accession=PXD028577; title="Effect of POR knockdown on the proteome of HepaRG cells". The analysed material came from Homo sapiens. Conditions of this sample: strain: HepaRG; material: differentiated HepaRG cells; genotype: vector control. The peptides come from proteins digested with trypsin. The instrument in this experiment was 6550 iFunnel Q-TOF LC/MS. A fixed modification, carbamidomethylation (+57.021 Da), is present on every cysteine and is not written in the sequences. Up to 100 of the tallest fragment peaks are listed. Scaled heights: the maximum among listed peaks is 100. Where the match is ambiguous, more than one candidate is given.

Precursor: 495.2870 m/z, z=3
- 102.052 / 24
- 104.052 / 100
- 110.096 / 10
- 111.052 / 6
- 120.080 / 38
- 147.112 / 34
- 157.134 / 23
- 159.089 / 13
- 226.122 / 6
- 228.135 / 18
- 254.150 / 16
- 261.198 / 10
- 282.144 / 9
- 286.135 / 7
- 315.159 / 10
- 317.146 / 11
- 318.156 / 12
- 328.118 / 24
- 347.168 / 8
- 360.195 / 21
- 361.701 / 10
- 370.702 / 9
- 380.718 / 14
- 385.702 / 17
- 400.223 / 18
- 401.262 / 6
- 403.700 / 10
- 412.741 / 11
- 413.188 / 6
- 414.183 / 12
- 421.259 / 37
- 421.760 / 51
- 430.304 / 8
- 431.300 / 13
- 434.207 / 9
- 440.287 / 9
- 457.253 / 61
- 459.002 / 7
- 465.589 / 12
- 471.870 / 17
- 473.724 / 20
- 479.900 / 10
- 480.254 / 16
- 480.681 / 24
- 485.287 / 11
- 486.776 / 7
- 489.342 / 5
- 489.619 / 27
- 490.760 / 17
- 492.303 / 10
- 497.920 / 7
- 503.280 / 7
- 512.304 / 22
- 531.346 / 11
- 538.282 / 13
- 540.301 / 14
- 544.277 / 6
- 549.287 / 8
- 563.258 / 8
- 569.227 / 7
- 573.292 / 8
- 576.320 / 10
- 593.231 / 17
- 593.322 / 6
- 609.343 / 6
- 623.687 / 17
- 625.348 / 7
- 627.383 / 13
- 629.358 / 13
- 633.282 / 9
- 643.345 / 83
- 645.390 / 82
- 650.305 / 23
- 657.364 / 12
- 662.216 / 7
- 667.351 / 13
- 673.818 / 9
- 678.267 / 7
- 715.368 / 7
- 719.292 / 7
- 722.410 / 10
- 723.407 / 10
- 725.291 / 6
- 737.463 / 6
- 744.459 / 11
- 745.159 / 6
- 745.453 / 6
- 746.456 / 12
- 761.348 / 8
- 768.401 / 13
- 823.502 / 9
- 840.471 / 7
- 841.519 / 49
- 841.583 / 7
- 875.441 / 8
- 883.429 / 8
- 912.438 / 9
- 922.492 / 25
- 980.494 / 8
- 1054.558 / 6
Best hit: VPTTLMPVNTVALK
Probability correct: 0.99
PTMs: none; Mass error: -5.9 ppm; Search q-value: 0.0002; Precursor neutral mass: 1482.839 Da; Stretches of unproven order: V1-L5, V11-L13
Identified fragments: 104.05 Imm-M | 643.35 b6 | 645.39 y6 | 841.52 y8 | 421.26 y8++ | 147.11 y1 | 489.62 prec-NH3+++ | 512.30 b5 | 627.38 y6-H2O | 744.46 y7 | 412.74 y8-NH3++ | 531.35 y5 | 823.50 y8-H2O | 430.30 y4 | 486.78 y9++ | 1054.56 b10 | 544.28 internal PTTLM